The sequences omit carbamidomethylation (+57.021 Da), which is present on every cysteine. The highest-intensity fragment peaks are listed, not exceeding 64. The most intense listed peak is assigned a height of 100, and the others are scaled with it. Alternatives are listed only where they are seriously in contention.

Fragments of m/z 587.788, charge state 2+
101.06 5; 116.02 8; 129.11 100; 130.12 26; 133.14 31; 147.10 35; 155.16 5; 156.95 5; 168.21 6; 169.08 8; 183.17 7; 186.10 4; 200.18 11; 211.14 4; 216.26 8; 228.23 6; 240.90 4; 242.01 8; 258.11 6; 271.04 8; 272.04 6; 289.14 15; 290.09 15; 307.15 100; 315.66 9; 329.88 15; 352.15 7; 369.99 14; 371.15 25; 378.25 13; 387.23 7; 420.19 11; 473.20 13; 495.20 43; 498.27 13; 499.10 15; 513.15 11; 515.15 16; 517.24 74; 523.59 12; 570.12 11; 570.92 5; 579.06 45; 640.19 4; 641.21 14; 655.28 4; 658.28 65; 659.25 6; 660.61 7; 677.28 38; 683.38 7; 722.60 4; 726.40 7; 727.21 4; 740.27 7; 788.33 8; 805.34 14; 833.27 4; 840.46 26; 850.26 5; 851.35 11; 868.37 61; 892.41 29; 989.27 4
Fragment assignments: 307.15 y2; 129.11 y1-H2O; 517.24 y4; 658.28 b6; 868.37 b8; 579.06 precursor-H2O++; 495.20 y8++; 677.28 y5; 147.10 y1; 892.41 y7; 840.46 a8; 329.88 b6++; 290.09 y2-NH3; 289.14 y2-H2O; 641.21 b6-NH3; 805.34 y6; 378.25 b7++; 498.27 b5; 420.19 y3; 851.35 b8-NH3; 788.33 y6-NH3; 169.08 b2-NH3; 352.15 b4-H2O; 168.21 b2-H2O; 101.06 a1; 640.19 b6-H2O; 186.10 b2
Putative peptide: KGPSQCPLCK
How sure: confident
Elemental formula: C48H83N15O15S2; Share of listed intensity explained: 70%; Bonds covered: 8 of 9; Order not shown by the fragments: K1-G2

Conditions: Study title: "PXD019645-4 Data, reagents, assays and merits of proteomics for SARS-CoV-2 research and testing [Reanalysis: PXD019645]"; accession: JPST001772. Cleaved with trypsin. Instrument | Orbitrap Fusion Lumos. Fragment masses are of low resolution, good to about 0.5 m/z.